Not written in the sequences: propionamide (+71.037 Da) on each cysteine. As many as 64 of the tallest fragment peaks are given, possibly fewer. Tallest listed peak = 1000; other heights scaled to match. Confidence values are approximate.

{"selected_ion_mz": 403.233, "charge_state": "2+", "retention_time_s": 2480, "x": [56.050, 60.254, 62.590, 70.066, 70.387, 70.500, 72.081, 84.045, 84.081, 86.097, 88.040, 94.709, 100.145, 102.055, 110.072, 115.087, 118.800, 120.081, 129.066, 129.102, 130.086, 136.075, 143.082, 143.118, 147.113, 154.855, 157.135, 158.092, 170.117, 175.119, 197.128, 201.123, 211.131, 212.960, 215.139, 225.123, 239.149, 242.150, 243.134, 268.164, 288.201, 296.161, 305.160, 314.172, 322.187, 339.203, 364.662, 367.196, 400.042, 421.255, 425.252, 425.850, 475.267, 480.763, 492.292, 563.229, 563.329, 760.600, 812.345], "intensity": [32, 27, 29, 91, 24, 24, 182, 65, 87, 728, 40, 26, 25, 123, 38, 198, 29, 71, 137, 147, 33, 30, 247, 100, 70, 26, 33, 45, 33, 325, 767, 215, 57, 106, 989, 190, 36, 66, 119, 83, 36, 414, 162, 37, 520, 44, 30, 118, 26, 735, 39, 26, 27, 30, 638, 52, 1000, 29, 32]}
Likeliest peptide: EIAAVFR [high]
Calculated mass: 804.4494 Da | Explained intensity: 72% | Cleavages seen: 5 of 6 | Taxon: Bos taurus
Assigned peaks: immonium V (72.081); immonium E-H2O (84.045); immonium L/I (86.097); a1 (102.055); internal AA-CO (115.087); immonium F (120.081); internal AA (143.082); y1-NH3 (158.092); y1 (175.119); a2 (215.139); b2-H2O (225.123); internal AAV (242.150); b2 (243.134); b3-H2O (296.161); y2-NH3 (305.160); b3 (314.172); y2 (322.187); b4-H2O (367.196); y3 (421.255); y4-NH3 (475.267); y4 (492.292); y5 (563.329)

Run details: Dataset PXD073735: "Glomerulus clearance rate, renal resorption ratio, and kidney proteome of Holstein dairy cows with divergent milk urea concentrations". The sample material stems from Bos taurus. Protein cleavage by trypsin. The mass spectrometer was Q Exactive HF.